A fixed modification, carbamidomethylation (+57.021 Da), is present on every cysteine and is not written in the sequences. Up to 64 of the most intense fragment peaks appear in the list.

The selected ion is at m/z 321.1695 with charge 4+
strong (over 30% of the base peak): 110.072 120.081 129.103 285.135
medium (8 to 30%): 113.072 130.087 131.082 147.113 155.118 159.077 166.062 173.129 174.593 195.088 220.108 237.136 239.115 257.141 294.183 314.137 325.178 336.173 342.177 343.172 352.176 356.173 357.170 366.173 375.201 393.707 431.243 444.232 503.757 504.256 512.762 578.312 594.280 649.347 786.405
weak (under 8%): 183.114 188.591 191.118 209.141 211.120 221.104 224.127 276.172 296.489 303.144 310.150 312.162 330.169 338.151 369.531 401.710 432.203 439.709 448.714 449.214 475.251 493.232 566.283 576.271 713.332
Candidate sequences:
1. GTVHTHAFHFK (almost certain)
Mods: none
Molecular formula: C60H84N18O14
Explained intensity: 69%
Bond coverage: 9 of 10
Protein match: Amine oxidase [copper-containing] 2 (AOC2, O75106)
Position in protein: 513-523
Precursor neutral mass: 1280.649 Da
Order taken from the database: G1-T2
Assignments: 110.072 is immonium H, 120.081 is immonium F, 129.103 is y(1)-H2O+, 285.135 is FH internal, 294.183 is y(2)+, 342.177 is y(8)+++, 239.115 is HT internal, 131.082 is a(2)+, 649.347 is y(5)+, 147.113 is y(1)+, 431.243 is y(3)+, 356.173 is HAF internal, 130.087 is y(1)-NH3+, 504.256 is y(8)-H2O++ isotope, 578.312 is y(4)+, 237.136 is VH internal, 257.141 is FH-CO internal, 503.757 is y(8)-H2O++, 393.707 is y(6)++, 512.762 is y(8)++, 444.232 is y(7)++, 159.077 is b(2)+, 325.178 is y(5)++, 786.405 is y(6)+, 375.201 is y(9)+++, 310.150 is THA internal, 221.104 is HT-H2O internal, 493.232 is HAFH internal, 296.489 is y(7)+++, 276.172 is y(2)-H2O+, 211.120 is HT-CO internal, 209.141 is VH-CO internal, 432.203 is FHF internal

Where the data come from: The sample was taken from Homo sapiens. The technique used to fragment the peptides was HCD.